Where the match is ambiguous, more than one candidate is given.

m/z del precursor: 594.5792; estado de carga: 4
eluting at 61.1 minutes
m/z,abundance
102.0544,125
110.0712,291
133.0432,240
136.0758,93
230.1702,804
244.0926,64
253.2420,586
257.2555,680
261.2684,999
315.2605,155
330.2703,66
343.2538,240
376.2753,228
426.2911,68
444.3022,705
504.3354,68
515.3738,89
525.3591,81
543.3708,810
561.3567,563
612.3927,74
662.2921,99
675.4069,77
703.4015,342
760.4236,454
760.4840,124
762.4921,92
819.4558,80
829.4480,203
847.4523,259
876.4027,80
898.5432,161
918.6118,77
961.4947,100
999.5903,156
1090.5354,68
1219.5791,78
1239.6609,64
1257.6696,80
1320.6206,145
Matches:
* [TMT6plex]-ITVC[Carbamidomethyl]GSNEETHK[TMT6plex]GQK[TMT6plex] (confidence 99%)
PTMs: a TMT 6/10/11-plex tag on the N-terminus, carbamidomethylation on C4, a TMT 6/10/11-plex tag on K12 and a TMT 6/10/11-plex tag on K15 | Intensity explained: 66% | Cleavages seen: 14 of 14 | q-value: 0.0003 | Protein match: Transglutaminase-like domain-containing protein (MGAL_10B086807, A0A8B6H439) | Position in protein: 281-295 | Protein's organism: Mytilus galloprovincialis | Neutral mass: 2374.288 Da | Residues whose order the peaks leave open: none
Peak assignments: 102.0544 -> imm. E; 110.0712 -> imm. H; 133.0432 -> imm. C(cam); 230.1702 -> cleaved tag; 244.0926 -> int. NE; 315.2605 -> a1; 343.2538 -> b1; 376.2753 -> y1; 426.2911 -> b2-H2O; 444.3022 -> b2; 504.3354 -> y2; 515.3738 -> a3; 525.3591 -> b3-H2O; 543.3708 -> b3; 561.3567 -> y3; 675.4069 -> a4; 703.4015 -> b4; 760.4236 -> b5; 819.4558 -> a6; 829.4480 -> b6-H2O; 847.4523 -> b6; 918.6118 -> y4; 961.4947 -> b7; 1090.5354 -> b8; 1219.5791 -> b9; 1320.6206 -> b10

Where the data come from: Sampled organism(s): Mytilus galloprovincialis. Conditions of this sample: run type: fraction series; material: gills; mixed conditions: control, solvent control (acetone) and TDCPP 10 µg/L at 7 and 28 days; extract: high pH reversed-phase peptide fraction; fraction: fraction 5. Digestion of the proteins employed trypsin. Acquisition instrument: LTQ Orbitrap Elite.